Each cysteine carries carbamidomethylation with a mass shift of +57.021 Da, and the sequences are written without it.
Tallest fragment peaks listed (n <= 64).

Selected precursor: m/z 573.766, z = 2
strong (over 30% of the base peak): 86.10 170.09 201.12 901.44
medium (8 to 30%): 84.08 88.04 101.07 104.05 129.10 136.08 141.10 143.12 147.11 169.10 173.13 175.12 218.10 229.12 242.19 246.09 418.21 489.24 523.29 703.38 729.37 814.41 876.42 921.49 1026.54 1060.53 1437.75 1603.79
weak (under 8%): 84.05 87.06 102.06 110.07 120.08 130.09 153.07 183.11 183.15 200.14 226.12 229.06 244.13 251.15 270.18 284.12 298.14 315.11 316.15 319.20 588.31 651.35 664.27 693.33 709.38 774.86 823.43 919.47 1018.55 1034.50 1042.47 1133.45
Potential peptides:
#1 NMSYQGFTAK	very high
Mods: none
Elemental formula: C50H75N13O16S
Bonds covered: 6 of 9
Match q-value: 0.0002
Protein: leucine--tRNA ligase (NEMVEDRAFT_v1g107058, A7S766)
Species: Nematostella vectensis
Residues whose order the peaks leave open: N1-M2, G6-F7, T8-A9
Explained peaks:
y(8)	901.44
y(2)-NH3	201.12
a(2)	218.10
immonium Y	136.08
y(1)-H2O	129.10
b(2)	246.09
y(7)	814.41
immonium M	104.05
y(1)	147.11
immonium K-NH3	84.08
immonium Q	101.07
y(5)	523.29
y(3)	319.20
immonium F	120.08
immonium Q-NH3	84.05
y(2)-H2O	200.14
y(6)	651.35
a(1)	87.06
y(1)-NH3	130.09
b(2)-NH3	229.06
b(3)-H2O	315.11

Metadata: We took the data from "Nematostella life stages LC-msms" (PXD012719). The sample material stems from Nematostella vectensis. The peptides result from digestion with trypsin. The mass spectrometer was Q Exactive. Note that fragments of known charge are reported as if singly charged.